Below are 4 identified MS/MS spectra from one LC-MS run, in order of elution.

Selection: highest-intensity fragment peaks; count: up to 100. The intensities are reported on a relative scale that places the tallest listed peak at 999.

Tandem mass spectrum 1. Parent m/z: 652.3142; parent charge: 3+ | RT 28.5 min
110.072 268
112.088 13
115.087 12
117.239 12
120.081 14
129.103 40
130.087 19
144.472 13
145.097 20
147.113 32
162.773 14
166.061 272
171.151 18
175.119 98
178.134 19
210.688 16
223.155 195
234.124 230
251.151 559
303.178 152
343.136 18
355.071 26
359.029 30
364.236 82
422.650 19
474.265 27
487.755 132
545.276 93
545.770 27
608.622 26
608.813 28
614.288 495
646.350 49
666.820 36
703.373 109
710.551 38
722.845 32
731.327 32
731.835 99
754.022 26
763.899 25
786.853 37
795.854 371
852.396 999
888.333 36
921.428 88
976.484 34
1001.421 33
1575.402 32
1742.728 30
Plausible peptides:
  IHIEENEDRDTGLEQR via the M+1 peak	highly likely
Species: Homo sapiens
Matched peaks: immonium H 110.07 | immonium R-NH3 112.09 | y1 175.12 | a2 223.16 | b2 251.15 | y2 303.18 | b3 364.24 | y8 2+ 487.76 | y15 3+ 614.29 | y6 703.37 | y12 2+ 731.33 | y12 2+ 13C 731.84 | y13-H2O 2+ 786.85 | y13 2+ 795.85 | y14 2+ 852.40

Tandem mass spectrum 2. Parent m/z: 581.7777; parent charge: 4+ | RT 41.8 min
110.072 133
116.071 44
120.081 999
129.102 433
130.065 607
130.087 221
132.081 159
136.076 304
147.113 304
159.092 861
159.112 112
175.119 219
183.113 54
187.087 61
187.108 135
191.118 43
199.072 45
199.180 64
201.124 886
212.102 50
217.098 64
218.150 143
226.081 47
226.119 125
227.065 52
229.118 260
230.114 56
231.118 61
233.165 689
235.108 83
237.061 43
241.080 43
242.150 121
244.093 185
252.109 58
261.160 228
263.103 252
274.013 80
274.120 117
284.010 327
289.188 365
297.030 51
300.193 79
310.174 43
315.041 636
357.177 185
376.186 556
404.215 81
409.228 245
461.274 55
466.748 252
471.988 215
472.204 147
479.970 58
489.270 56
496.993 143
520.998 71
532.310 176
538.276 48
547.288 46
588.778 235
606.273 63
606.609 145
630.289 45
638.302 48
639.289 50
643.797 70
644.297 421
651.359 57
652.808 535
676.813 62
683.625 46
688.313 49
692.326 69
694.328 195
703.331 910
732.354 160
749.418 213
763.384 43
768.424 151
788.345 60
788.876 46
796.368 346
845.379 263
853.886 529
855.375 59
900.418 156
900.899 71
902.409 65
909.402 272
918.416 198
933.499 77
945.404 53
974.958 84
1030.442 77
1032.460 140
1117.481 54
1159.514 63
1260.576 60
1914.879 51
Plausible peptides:
  IFDLQDWTQEDERDKDAAK via the M+1 peak	highly likely
Species: Homo sapiens
Matched peaks: immonium F 120.08 | y1-H2O 129.10 | y1-NH3 130.09 | y1 147.11 | immonium W 159.09 | y2-NH3 201.12 | internal-TQ-H2O 212.10 | y2 218.15 | internal-DL 229.12 | internal-TQ 230.11 | a2 233.17 | internal-FD-CO 235.11 | internal-LQ 242.15 | internal-QD 244.09 | b2 261.16 | internal-FD 263.10 | y3 289.19 | internal-DLQ 357.18 | b3 376.19 | y4 404.22 | a4 461.27 | y8 2+ 466.75 | internal-DLQD 472.20 | b4 489.27 | y5 532.31 | y10 2+ 588.78 | y11-H2O 2+ 643.80 | y11-NH3 2+ 644.30 | y11 2+ 652.81 | y17 3+ 688.31 | y12-H2O 2+ 694.33 | y12 2+ 703.33 | b6 732.35 | y13 2+ 796.37 | y14-NH3 2+ 845.38 | y14 2+ 853.89 | b7-H2O 900.42 | y15-NH3 2+ 909.40 | y10-NH3 1159.51

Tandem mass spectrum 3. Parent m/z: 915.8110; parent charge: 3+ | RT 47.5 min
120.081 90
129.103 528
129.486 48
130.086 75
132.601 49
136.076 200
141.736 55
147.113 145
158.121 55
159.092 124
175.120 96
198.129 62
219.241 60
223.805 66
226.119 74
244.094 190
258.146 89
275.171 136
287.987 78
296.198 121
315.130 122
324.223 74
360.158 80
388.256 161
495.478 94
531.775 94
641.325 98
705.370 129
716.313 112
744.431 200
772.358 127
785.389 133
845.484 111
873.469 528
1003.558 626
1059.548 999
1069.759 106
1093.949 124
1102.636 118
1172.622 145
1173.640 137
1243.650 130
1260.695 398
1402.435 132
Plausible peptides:
  YKPVVLTDDQVDQALWEEQVLQK via the M+1 peak	highly likely
Species: Homo sapiens
Matched peaks: y1-H2O 129.10 | y1-NH3 130.09 | immonium Y 136.08 | y1 147.11 | immonium W 159.09 | internal-DQ 244.09 | y2-NH3 258.15 | y2 275.17 | internal-PVV 296.20 | internal-DQA 315.13 | y3 388.26 | y6 744.43 | y7 873.47 | y8 1059.55 | y9 1172.62 | y10 1243.65

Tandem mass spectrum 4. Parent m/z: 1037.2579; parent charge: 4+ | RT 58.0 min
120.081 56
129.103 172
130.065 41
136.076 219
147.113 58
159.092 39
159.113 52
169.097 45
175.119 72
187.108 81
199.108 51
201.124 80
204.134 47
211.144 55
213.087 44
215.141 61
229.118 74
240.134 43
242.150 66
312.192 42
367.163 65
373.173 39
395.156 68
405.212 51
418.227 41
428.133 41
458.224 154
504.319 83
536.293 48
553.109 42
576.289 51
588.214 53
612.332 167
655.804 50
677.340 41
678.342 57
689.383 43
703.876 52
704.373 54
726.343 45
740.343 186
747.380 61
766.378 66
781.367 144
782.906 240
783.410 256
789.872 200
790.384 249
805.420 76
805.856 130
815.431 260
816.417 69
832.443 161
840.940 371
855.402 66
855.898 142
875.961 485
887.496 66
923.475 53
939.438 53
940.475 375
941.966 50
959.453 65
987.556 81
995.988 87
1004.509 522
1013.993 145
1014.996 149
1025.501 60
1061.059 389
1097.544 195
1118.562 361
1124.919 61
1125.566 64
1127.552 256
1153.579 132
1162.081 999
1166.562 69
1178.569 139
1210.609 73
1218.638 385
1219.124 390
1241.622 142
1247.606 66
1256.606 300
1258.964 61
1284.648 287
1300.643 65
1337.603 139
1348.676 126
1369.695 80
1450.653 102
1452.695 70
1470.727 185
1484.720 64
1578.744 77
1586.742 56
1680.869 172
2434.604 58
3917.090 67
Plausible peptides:
  VSADGSQEPTHDILQMLSDLQESVASSRPQEVSAYLTR via the M+1 peak	highly likely
Species: Homo sapiens
Matched peaks: immonium Y 136.08 | a2 159.11 | b2-H2O 169.10 | y1 175.12 | b2 187.11 | internal-PT 199.11 | internal-LS 201.12 | internal-LT 215.14 | internal-DI 229.12 | b3-H2O 240.13 | internal-LQ 242.15 | b4 373.17 | internal-LQES 458.22 | y12 2+ 703.88 | y12 2+ 13C 704.37 | y13 2+ 747.38 | b15-NH3 2+ 781.37 | y14 2+ 782.91 | y14 2+ 13C 783.41 | b15 2+ 789.87 | y15 2+ 832.44 | b16 2+ 855.40 | b16 2+ 13C 855.90 | y16 2+ 875.96 | y17 2+ 940.48 | y18-NH3 2+ 995.99 | y18 2+ 1004.51 | y19 2+ 1061.06 | y20 2+ 1118.56 | y21-NH3 2+ 1153.58 | y21 2+ 1162.08 | y22 2+ 1218.64 | b13 1337.60 | b15 1578.74

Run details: The analysed material came from Homo sapiens. The sample was digested using trypsin. Fragmentation was carried out by HCD.